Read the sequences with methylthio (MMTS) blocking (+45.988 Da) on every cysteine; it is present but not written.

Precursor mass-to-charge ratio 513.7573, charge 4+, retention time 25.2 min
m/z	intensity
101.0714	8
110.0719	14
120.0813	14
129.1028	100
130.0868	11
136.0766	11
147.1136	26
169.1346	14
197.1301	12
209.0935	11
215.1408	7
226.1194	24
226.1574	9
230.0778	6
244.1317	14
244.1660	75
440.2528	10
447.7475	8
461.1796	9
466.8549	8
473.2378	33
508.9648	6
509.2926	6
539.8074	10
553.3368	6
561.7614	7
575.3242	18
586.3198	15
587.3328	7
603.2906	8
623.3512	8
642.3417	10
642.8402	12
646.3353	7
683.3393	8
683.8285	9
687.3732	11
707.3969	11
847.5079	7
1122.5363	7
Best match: DKPVIIM[Oxidation]HGQDDTINDPK, almost certain, 99%
Modified residues: oxidation on M7
Theoretical neutral mass: 2050.9994 Da
Error: +0.4 ppm
Protein match: Monoglyceride lipase (YJU3, P28321)
Taxon: Saccharomyces cerevisiae
Precursor neutral mass: 2051.000 Da
Peak identities: 147.11 is y1, 244.17 is y2, 473.24 is y4, 586.32 is y5, 687.37 is y6, 646.34 is y17(3+), 244.13 is b2, 440.25 is b4, 553.34 is b5, 683.34 is b12(2+), 129.10 is y1-H2O, 130.09 is y1-NH3, 226.16 is y2-H2O, 226.12 is b2-H2O, 169.13 is int(PV-CO), 197.13 is int(PV), 215.14 is int(TI), 230.08 is int(ND), 707.40 is int(PVIIM[Oxidation]H), 101.07 is Imm-Q, 110.07 is Imm-H

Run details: The sample was obtained from Saccharomyces cerevisiae. Percoll-gradient purified mitochondria from YPGlyA-grown cells, guanidine lysis, acetone precipitation, tryptic digestion; Evosep One with Orbitrap Exploris 480, DDA positive mode; searches include phosphoadenosine (HKSTY) and phosphorylation variable modifications. Experimental condition: material: mitochondria; method: Orbitrap Exploris 480, DDA positive mode. Cleaved with trypsin.